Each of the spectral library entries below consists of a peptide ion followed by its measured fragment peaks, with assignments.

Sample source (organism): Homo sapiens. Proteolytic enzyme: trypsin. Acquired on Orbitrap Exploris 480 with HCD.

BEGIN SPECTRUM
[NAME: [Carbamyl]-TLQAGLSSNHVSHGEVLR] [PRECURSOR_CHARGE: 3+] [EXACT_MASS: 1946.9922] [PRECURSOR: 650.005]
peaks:
120.080 | 131
127.087 | 117
129.102 | 150
131.118 | 179
133.043 | 120
136.075 | 144
145.060 | 316 b1
159.993 | 110
172.107 | 126
175.118 | 332 y1
187.144 | 999
200.103 | 160
213.125 | 101
215.139 | 336
225.123 | 122
227.020 | 370
240.134 | 581 b2-H2O
242.148 | 697 int. AGL
249.796 | 103
258.144 | 276 b2
275.170 | 226
288.201 | 111 y2
313.186 | 122 int. LQA
325.182 | 121
343.196 | 147
386.201 | 311 b3
514.260 | 110 b5
573.331 | 481 y5
577.534 | 118
667.323 | 152
710.405 | 297 y6
766.384 | 288
768.339 | 118
797.427 | 932 y7
818.276 | 123
849.472 | 152
884.668 | 133
896.487 | 548 y8
1033.554 | 205 y9
1148.556 | 135
1178.709 | 145
1234.581 | 131
1235.630 | 126
1321.666 | 133 y12
1364.920 | 165
1572.629 | 143
1573.074 | 171
1604.370 | 143
1844.105 | 122
1858.300 | 119
END SPECTRUM
Confidence in the match: high, 90%

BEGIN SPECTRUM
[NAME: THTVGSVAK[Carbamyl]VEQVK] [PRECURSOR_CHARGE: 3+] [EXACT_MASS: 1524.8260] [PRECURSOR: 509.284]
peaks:
120.080 | 89
127.086 | 882
128.070 | 70
129.065 | 74
129.102 | 541 y1-H2O
130.086 | 184 y1-NH3
147.113 | 452 y1
155.081 | 85
173.092 | 270
173.128 | 214 int. TV-CO
175.071 | 90
175.119 | 180
195.088 | 94
200.139 | 72
201.086 | 188
201.123 | 130 int. TV
215.138 | 90
226.119 | 189
226.155 | 133
227.033 | 107
239.114 | 486 b2
240.095 | 74 int. EQ-H2O
244.164 | 95
246.181 | 203 y2
258.109 | 202 int. EQ
260.196 | 82
272.171 | 102
340.160 | 213 b3
356.228 | 81 y3-H2O
357.169 | 274
374.238 | 149 y3
402.241 | 62
439.229 | 90 b4
460.276 | 71
473.280 | 78
474.283 | 104
485.271 | 197 y4-H2O
490.241 | 69
496.250 | 171 b5
503.281 | 598 y4
544.317 | 149
545.322 | 199
547.258 | 175
559.344 | 78
565.270 | 572 b6-H2O
583.282 | 574 b6
602.349 | 999 y5
636.339 | 73
644.388 | 113
646.327 | 119
664.336 | 408 b7-H2O
670.372 | 72
682.351 | 261 b7
730.442 | 139
735.377 | 125 b8-H2O
752.403 | 70
753.389 | 248 b8
756.424 | 413 y6-NH3
770.413 | 128
773.445 | 94 y6
801.476 | 144
816.436 | 399
827.463 | 275 y7-NH3
844.492 | 65 y7
END SPECTRUM
Confidence in the match: high, 90%

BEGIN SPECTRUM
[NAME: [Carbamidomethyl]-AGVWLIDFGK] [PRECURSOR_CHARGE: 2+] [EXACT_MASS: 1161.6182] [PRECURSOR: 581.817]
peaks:
120.080 | 113 imm. F
127.086 | 19
129.102 | 65 y1-H2O
130.065 | 18
130.086 | 21 y1-NH3
136.075 | 36
141.065 | 14
141.102 | 42
147.112 | 31 y1
156.101 | 45
158.092 | 77 a2
159.075 | 20
159.091 | 112 imm. W
175.119 | 129
179.081 | 20
183.113 | 33
183.148 | 34
186.087 | 282 b2
186.122 | 15 y2-H2O
187.071 | 25
201.123 | 999
204.134 | 33 y2
211.144 | 45
227.028 | 47
229.118 | 180
242.150 | 18
257.160 | 14 a3
272.173 | 30
285.155 | 48 b3
286.152 | 70
300.168 | 28
303.176 | 63
328.150 | 34
334.142 | 47
342.202 | 16 int. LID
343.176 | 15 int. GVW
344.144 | 187
351.202 | 80 y3
382.207 | 15
399.235 | 44
415.182 | 44
416.260 | 103
446.193 | 15
449.176 | 15
466.228 | 68 y4
471.231 | 21 b4
520.213 | 14
538.348 | 16
579.312 | 66 y5
585.314 | 33
602.339 | 254
675.409 | 17
692.397 | 65 y6
732.392 | 18
749.407 | 252
820.444 | 236
838.466 | 26
878.477 | 69 y7
917.470 | 22
918.447 | 22
935.470 | 541
951.553 | 20
1034.568 | 21 y9
1058.540 | 15
END SPECTRUM
Confidence in the match: high, 85%